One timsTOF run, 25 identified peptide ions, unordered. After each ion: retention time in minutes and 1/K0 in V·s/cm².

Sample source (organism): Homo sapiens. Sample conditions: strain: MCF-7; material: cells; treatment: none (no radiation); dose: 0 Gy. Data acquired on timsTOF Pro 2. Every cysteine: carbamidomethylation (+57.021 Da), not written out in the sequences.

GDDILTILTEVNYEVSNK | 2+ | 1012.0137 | 84.6 min | 1.186
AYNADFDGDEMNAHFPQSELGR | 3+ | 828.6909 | 44.1 min | 0.970
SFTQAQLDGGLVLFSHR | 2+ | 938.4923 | 56.9 min | 1.232
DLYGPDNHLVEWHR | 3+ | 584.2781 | 33.6 min | 0.852
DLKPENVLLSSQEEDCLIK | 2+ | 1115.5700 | 56.3 min | 1.202
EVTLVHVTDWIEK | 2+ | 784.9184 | 54.1 min | 1.052
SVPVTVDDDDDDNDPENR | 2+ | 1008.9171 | 19.8 min | 1.140
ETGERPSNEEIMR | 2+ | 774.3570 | 7.3 min | 1.026
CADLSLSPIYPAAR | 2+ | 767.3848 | 47.9 min | 1.041
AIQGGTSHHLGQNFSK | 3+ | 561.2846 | 6.1 min | 0.851
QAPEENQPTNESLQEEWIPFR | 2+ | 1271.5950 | 61.9 min | 1.297
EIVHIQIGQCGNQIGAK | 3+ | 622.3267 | 32.5 min | 0.859
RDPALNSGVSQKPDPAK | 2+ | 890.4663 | 6.3 min | 1.089
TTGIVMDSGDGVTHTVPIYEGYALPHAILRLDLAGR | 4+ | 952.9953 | 75.9 min | 1.190
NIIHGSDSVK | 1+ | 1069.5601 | 5.4 min | 1.063
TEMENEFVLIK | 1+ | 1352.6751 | 48.6 min | 1.153
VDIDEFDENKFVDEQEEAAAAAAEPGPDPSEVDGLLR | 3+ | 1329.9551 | 76.1 min | 1.162
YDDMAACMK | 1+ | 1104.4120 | 12.7 min | 1.087
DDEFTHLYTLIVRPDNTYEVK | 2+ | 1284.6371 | 71.8 min | 1.357
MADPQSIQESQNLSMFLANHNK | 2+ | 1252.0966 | 49.5 min | 1.310
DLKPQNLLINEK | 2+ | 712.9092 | 34.5 min | 1.030
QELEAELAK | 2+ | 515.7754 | 15.9 min | 0.883
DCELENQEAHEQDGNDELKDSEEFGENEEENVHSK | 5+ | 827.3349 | 29.3 min | 1.036
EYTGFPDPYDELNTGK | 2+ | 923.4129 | 52.8 min | 1.135
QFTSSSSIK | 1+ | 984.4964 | 6.6 min | 1.126